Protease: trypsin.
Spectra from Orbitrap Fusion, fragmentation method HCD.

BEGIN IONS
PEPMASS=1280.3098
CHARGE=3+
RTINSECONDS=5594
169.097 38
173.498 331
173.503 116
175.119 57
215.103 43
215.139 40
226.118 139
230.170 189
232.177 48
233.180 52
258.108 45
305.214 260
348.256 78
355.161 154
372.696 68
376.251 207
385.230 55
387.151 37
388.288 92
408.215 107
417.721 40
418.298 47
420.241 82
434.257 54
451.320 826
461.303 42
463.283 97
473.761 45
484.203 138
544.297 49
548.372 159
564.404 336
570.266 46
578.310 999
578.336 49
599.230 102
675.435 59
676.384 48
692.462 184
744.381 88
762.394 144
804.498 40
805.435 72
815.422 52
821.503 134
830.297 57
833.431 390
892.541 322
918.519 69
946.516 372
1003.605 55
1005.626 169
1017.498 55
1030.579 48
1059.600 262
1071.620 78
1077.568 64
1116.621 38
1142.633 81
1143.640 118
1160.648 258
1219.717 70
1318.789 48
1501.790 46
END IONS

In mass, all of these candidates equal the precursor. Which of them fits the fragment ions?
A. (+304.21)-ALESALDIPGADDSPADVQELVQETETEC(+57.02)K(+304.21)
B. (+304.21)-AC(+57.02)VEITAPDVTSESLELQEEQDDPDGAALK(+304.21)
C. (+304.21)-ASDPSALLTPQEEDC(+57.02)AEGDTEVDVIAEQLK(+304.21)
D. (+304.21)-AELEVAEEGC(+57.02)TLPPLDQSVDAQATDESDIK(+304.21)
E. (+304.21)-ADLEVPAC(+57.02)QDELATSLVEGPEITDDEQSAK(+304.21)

C = (+304.21)-ASDPSALLTPQEEDC(+57.02)AEGDTEVDVIAEQLK(+304.21).

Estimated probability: 99%
Labelled peaks: 215.103 (internal VD) | 215.139 (internal LT) | 226.118 (internal PQ) | 258.108 (internal QE) | 305.214 (whole tag) | 348.256 (a1) | 355.161 (internal PQE) | 376.251 (b1) | 387.151 (internal QEE) | 451.320 (y1) | 463.283 (b2) | 484.203 (internal PQEE) | 564.404 (y2) | 578.310 (b3) | 599.230 (internal PQEED) | 675.435 (y3-NH3) | 692.462 (y3) | 744.381 (b5-H2O) | 762.394 (b5) | 805.435 (a6) | 815.422 (b6-H2O) | 821.503 (y4) | 833.431 (b6) | 892.541 (y5) | 918.519 (a7) | 946.516 (b7) | 1005.626 (y6) | 1059.600 (b8) | 1142.633 (b9-H2O) | 1160.648 (b9) | 1219.717 (y8) | 1318.789 (y9)